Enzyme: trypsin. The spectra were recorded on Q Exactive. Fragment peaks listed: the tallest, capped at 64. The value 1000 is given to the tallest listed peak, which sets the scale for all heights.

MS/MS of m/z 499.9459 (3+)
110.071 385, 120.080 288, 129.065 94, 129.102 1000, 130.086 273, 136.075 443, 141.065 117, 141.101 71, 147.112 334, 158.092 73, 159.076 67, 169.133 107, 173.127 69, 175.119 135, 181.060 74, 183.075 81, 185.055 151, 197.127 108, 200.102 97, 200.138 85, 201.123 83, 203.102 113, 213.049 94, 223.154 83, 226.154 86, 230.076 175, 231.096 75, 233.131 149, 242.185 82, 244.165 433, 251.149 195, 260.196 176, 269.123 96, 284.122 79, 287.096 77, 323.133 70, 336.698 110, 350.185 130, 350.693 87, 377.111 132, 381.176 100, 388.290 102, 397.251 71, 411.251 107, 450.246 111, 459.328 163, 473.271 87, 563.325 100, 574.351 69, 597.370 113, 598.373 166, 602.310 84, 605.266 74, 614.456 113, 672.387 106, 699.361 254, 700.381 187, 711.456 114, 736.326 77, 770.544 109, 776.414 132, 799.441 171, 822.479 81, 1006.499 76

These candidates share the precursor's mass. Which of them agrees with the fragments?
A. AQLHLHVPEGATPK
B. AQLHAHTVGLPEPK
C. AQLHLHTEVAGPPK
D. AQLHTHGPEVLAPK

The answer is A. Matched b and y ions stand at 11 for A, 4 for B, 7 for C and 4 for D.

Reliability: 99%
Annotation: H immonium = 110.07 | y_1-H2O = 129.10 | y_1-NH3 = 130.09 | y_1 = 147.11 | b_2-NH3 = 183.08 | b_2 = 200.10 | y_2-H2O = 226.15 | y_2 = 244.17 | int. PEG = 284.12 | y_7 2+ = 350.19 | b_6 2+ = 350.69 | b_4 = 450.25 | y_5 = 473.27 | b_5 = 563.33 | y_6 = 602.31 | a_6 = 672.39 | y_7 = 699.36 | b_6 = 700.38 | b_7 = 799.44